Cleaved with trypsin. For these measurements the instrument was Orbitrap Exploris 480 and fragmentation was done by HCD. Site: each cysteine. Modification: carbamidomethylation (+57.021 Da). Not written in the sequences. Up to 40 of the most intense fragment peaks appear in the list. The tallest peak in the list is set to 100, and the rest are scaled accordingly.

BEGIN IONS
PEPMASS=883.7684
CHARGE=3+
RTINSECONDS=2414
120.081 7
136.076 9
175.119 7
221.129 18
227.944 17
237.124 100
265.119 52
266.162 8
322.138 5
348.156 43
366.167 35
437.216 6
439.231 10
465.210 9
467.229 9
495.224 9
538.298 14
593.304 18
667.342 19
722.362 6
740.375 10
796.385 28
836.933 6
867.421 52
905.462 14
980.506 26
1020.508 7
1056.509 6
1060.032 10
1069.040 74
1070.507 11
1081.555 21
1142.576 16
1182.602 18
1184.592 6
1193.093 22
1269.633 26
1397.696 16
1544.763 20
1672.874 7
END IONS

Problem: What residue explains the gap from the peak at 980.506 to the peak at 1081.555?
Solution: Gap of 101.049 observed, consistent with residue mass 101.048 for threonine (T).

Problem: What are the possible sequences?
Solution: TYTFPTEHKFQSTTLAEEVYTR - very high, 99%

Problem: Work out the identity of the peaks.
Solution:
120.081,immonium F
136.076,immonium Y
175.119,y1
237.124,a2
265.119,b2
266.162,internal HK
348.156,b3-H2O
366.167,b3
439.231,y3
465.210,internal PTEH
495.224,b4-H2O
538.298,y4
593.304,internal PTEHK
667.342,y5
740.375,internal PTEHKF
796.385,y6
836.933,y14++
867.421,y7
905.462,y15++
980.506,y8
1020.508,y17++
1056.509,b18++
1060.032,y18-H2O++
1069.040,y18++
1081.555,y9
1142.576,y19++
1182.602,y10
1193.093,y20++
1269.633,y11
1397.696,y12
1544.763,y13

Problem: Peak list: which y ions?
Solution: y1, y3, y4, y5, y6, y7, y8, y9, y10, y11, y12, y13, y14, y15, y17, y18, y19 and y20.

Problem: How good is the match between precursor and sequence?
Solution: Compared with the calculated m/z (883.7659), the error amounts to +2.8 ppm.

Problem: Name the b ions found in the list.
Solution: b2, b3 and b18.